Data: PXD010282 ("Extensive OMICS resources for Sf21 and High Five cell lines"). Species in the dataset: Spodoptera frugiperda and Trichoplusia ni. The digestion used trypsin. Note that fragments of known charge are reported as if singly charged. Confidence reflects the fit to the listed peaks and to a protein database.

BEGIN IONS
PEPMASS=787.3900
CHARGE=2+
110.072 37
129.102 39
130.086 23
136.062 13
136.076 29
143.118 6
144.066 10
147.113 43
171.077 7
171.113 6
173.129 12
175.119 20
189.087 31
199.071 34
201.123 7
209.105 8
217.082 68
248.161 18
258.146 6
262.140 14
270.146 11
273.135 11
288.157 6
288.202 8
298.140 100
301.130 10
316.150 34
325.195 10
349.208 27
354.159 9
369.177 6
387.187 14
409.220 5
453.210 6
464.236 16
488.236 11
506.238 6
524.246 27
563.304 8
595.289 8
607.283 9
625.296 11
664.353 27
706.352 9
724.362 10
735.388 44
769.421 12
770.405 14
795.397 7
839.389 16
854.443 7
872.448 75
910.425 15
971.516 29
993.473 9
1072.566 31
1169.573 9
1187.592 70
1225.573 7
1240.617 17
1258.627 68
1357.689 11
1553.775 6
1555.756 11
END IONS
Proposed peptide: DTVAN[Deamidated]TVHATVDTTK
Confidence: 99%
Calculated mass: 1572.7631 Da | Explained intensity: 77% | Stretches of unproven order: D1-T2
Peak labels:
298.140 b3-H2O
872.448 y8
1187.592 y11
1258.627 y12
217.082 b2
735.388 y7
147.113 y1
129.102 y1-H2O
110.072 H immonium
199.071 b2-H2O
316.150 b3
1072.566 y10
189.087 a2
971.516 y9
664.353 y6
349.208 y3
130.086 y1-NH3
248.161 y2
1240.617 y12-H2O
839.389 b8
464.236 y4
910.425 b9
387.187 b4
173.129 internal-TV-CO
1357.689 y13
1169.573 y11-H2O
993.473 b10-H2O
563.304 y5
209.105 internal-HA
854.443 y8-H2O
201.123 internal-TV
1225.573 b12
369.177 b4-H2O
171.113 internal-VA
453.210 internal-N[Deamidated]TVH
506.238 b10(2+)
288.157 a3
143.118 internal-VA-CO
409.220 internal-TVHA